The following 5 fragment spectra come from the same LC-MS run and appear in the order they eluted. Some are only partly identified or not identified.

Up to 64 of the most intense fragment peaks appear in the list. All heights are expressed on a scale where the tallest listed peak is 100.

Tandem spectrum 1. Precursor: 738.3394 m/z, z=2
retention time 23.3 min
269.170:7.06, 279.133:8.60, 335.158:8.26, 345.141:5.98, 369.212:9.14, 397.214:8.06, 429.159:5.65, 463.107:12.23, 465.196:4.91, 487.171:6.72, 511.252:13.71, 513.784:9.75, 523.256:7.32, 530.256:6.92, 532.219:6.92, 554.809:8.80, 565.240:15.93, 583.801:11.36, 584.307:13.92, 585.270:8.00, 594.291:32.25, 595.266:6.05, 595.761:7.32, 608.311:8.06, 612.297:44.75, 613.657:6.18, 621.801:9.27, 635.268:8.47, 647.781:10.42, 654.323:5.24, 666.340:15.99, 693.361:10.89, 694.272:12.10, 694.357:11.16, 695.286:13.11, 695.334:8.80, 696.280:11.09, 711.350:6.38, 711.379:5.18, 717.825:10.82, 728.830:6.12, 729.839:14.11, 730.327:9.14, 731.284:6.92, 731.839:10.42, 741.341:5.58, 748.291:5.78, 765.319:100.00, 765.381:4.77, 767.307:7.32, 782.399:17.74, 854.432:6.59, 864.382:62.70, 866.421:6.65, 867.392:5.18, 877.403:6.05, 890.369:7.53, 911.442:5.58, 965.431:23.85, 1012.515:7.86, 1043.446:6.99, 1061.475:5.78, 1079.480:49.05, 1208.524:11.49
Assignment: (+26.02)-AGLENTVAETEC(+57.02)R
Estimated probability: 0.85
Fragment ions:
internal-ENT	345.141
a4	369.212
b4	397.214
b5	511.252
y4	565.240
a6	584.307
b6-H2O	594.291
b6-NH3	595.266
y10-H2O(2+)	595.761
b6	612.297
b7-H2O	693.361
y5	694.272
b7	711.379
precursor-NH3(2+)	729.839
y6-NH3	748.291
y6	765.319
b8-NH3	765.381
b8	782.399
y7	864.382
b9	911.442
y8	965.431
y9-H2O	1061.475
y9	1079.480
y10	1208.524

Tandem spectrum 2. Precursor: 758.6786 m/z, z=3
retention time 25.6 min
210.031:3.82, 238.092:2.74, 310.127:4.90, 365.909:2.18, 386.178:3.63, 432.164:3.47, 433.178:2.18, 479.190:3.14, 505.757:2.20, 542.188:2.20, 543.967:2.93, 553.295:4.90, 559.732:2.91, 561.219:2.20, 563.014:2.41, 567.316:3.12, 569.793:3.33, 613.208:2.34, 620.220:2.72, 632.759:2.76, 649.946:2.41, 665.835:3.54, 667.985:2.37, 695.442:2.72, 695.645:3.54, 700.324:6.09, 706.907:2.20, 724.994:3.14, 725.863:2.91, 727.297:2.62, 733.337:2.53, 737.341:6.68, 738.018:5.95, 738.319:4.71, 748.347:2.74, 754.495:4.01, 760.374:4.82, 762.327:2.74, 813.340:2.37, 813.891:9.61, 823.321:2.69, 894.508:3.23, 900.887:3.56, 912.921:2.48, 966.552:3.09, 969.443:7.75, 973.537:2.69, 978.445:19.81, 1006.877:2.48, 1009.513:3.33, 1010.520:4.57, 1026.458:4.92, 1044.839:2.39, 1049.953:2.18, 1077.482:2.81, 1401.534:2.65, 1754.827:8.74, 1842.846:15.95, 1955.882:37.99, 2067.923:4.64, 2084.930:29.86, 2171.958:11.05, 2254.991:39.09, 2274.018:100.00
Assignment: TSQNSELNNM(+15.99)Q(+0.98)DLVEDYKK with an M+1 precursor
Estimated probability: 0.60
Fragment ions:
y4	553.295
y9(2+)	569.793
y11(2+)	700.324
y12-H2O(2+)	748.347
y13(2+)	813.891
y7	894.508
y15-H2O(2+)	912.921
y8	1009.513
y8 isotope	1010.520
y18-H2O(2+)	1077.482
y15	1842.846
y17-NH3	2067.923
y17	2084.930
y18	2171.958

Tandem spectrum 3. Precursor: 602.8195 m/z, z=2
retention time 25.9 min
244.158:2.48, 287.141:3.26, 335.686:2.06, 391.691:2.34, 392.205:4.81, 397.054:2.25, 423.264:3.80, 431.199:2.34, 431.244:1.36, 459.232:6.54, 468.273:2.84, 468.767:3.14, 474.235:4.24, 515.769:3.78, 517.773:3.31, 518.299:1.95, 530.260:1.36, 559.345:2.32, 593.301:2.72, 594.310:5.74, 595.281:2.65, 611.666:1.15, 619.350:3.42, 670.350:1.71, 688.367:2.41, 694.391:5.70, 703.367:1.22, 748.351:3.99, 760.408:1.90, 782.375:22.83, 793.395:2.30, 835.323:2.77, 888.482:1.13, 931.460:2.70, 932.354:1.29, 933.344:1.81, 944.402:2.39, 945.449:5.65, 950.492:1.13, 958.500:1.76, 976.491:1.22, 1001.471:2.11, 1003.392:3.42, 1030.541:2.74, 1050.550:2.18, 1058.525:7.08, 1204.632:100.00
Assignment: (+26.02)-AGDQIRDYIK
Estimated probability: 0.80
Fragment ions:
b7(2+)	391.691
y3	423.264
y7(2+)	468.273
precursor-NH3(2+)	594.310
y5	694.391
b7	782.375
b8	945.449
y8	1050.550
b9	1058.525
precursor	1204.632

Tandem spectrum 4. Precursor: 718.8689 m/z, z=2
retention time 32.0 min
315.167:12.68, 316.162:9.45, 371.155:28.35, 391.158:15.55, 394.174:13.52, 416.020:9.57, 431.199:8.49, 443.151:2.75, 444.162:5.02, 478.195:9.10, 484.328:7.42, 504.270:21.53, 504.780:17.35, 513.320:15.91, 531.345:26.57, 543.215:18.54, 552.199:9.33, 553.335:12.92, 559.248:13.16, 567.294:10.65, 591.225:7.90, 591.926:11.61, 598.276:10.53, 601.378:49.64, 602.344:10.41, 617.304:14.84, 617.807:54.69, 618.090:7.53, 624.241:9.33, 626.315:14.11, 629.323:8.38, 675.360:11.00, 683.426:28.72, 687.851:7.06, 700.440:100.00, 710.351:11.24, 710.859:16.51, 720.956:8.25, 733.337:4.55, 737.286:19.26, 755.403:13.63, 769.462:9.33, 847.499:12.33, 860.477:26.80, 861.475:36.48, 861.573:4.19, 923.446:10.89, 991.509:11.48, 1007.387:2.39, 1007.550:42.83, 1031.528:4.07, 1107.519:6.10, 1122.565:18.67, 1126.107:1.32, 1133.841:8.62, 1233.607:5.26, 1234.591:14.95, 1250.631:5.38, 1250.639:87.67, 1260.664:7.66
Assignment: SVQDFC(+57.02)VANLKR
Estimated probability: 0.99
Fragment ions:
b3	315.167
internal-QDF	391.158
y8(2+)	504.270
y4-NH3	513.320
b5-H2O	559.248
y5	601.378
y10-NH3(2+)	617.304
y11(2+)	675.360
y6-NH3	683.426
y6	700.440
precursor-NH3(2+)	710.351
precursor-NH3(2+) isotope	710.859
b6	737.286
y7	860.477
y8	1007.550
y9	1122.565
y10-NH3	1233.607
y10	1250.631

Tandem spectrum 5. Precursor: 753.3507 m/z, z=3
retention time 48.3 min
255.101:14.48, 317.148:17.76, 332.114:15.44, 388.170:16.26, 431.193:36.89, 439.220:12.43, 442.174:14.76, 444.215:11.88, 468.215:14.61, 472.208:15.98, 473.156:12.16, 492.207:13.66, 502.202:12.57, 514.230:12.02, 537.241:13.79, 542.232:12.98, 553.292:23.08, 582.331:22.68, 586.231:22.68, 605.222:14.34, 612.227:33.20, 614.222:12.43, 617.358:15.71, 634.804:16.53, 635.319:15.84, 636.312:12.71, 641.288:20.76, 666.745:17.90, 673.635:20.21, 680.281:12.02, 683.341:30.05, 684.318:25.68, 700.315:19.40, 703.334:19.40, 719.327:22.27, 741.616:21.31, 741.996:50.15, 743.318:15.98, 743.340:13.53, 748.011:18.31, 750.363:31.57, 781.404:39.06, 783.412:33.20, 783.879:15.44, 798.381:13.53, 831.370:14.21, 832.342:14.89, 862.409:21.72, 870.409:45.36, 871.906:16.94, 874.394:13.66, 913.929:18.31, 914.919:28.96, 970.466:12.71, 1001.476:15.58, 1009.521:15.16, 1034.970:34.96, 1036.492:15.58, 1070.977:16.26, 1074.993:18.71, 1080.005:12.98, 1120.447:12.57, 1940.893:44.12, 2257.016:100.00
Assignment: TSQNSELNN(+0.98)MQDLVEDYKK with an M+1 precursor
Estimated probability: 0.70
Fragment ions:
b3	317.148
b4	431.193
y4	553.292
y10(2+)	634.804
y18(3+)	719.327
b7-NH3	743.318
y6	781.404
y14(2+)	870.409
b8	874.394
y15(2+)	913.929
y8	1009.521
y17(2+)	1034.970
b10	1120.447
y16	1940.893
precursor	2257.016

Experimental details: The sample was sourced from Arabidopsis thaliana. Proteins were subjected to digestion with trypsin. Measurements were performed with timsTOF Pro 2 as the instrument.